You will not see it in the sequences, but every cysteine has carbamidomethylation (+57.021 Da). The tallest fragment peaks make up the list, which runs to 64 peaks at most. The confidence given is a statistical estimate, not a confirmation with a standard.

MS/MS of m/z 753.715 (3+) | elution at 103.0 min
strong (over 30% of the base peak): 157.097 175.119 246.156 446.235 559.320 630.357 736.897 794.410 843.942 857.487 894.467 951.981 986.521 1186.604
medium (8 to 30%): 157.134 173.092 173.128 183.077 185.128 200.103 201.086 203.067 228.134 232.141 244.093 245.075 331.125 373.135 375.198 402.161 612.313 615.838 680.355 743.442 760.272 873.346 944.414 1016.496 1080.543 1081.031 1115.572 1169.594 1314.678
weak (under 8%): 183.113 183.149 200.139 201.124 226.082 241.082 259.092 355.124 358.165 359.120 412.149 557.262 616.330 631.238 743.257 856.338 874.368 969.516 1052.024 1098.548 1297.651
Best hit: VGAEDTVDLETTIFRPPGEGR
Confidence: very strong
Chemical formula: C97H155N27O35
Calculated mass: 2258.1179 Da
Bonds covered: 13 of 20
Protein: Conserved hypothetical signal peptide protein (Rmet_0112, Q1LS78)
Observed mass: 2258.123 Da
Residues whose order the peaks leave open: T11-R15, P16-E19
Peak labels: 157.097 b2+, 175.119 y1+, 200.139 a3+, 226.082 int(GEG-H2O), 228.134 b3+, 232.141 y2+, 244.093 int(GEG), 373.135 int(GAED), 612.313 y6+, 615.838 y11++, 680.355 y12++, 736.897 y13++, 794.410 y14++, 843.942 y15++, 894.467 y16++, 951.981 y17++, 1016.496 y18++, 1052.024 y19++, 1080.543 y20++
Probable second peptide in the scan: SDQANDELAQAEENLALAEAR, charge 3, m/z 753.35; its peaks: 203.067 b2+, 246.156 y2+, 331.125 b3+, 375.198 y3+, 402.161 b4+, 446.235 y4+, 559.320 y5+, 630.357 y6+, 743.442 y7+, 760.272 b7+, 857.487 y8+, 986.521 y9+, 1115.572 y10+, 1186.604 y11+

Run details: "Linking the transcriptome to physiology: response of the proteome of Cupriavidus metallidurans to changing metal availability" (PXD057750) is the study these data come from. The specimen is from Cupriavidus metallidurans CH34. Recorded for this sample: medium: Tris-buffered mineral salt medium with sodium gluconate. Proteolysis was carried out with trypsin. MS2 spectra: HCD, acquired on Orbitrap Exploris 480.